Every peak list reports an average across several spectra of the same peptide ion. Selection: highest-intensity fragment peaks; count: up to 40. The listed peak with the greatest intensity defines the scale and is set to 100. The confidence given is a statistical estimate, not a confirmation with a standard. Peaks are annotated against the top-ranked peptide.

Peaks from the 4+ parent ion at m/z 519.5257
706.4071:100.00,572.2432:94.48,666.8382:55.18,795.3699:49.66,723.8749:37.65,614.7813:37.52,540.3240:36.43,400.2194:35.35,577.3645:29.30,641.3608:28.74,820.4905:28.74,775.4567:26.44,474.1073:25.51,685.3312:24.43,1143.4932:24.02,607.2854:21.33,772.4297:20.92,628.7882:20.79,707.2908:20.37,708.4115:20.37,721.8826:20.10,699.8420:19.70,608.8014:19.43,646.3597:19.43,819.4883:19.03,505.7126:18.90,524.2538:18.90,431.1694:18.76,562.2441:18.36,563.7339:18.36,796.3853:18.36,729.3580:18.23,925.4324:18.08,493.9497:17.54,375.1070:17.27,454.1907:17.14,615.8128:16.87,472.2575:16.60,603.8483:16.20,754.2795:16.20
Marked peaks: y6 at 706.4071, b11(2+) at 572.2432, y5 at 577.3645, b13(2+) at 685.3312, b11 at 1143.4932, b12(2+) at 628.7882, y7 at 819.4883, b11-NH3(2+) at 563.7339, int SDDG at 375.1070
Interpretation: KGFVEAHSDDGLLEIFGLK (0.60)

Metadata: Sampled organism(s): Zea mays. Peptide fragmentation: CID.